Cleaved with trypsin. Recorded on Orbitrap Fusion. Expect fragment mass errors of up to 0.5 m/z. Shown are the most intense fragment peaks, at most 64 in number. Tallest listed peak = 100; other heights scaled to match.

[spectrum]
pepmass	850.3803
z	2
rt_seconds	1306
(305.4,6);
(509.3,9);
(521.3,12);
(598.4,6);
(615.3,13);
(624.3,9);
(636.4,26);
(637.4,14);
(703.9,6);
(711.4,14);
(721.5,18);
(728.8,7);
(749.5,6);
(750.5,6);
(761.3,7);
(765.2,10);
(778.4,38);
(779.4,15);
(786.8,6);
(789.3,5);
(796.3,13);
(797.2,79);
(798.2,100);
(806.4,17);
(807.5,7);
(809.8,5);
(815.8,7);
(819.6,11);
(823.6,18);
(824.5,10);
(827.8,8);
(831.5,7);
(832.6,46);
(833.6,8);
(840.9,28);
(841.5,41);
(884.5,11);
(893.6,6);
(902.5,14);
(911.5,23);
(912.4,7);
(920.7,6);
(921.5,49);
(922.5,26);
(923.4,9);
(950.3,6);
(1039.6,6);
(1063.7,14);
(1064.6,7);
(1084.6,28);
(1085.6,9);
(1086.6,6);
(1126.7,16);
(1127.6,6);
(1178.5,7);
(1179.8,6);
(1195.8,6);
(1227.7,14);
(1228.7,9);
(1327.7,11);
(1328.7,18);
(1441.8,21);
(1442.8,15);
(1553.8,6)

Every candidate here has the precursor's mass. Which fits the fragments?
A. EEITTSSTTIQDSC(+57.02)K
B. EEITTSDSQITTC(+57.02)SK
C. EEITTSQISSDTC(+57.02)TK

EEITTSQISSDTC(+57.02)TK, option C.

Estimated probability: 90%
Explained peaks: y4 509.3, y5 624.3, y6 711.4, y13²⁺ 721.5, b7 789.3, y7 798.2, precursor-H2O²⁺ 841.5, b8-H2O 884.5, y8-H2O 893.6, b8 902.5, y8 911.5, y8 isotope 912.4, y9 1039.6, y10 1126.7, y10 isotope 1127.6, y11 1227.7, y11 isotope 1228.7, y12 1328.7, y13 1441.8, y13 isotope 1442.8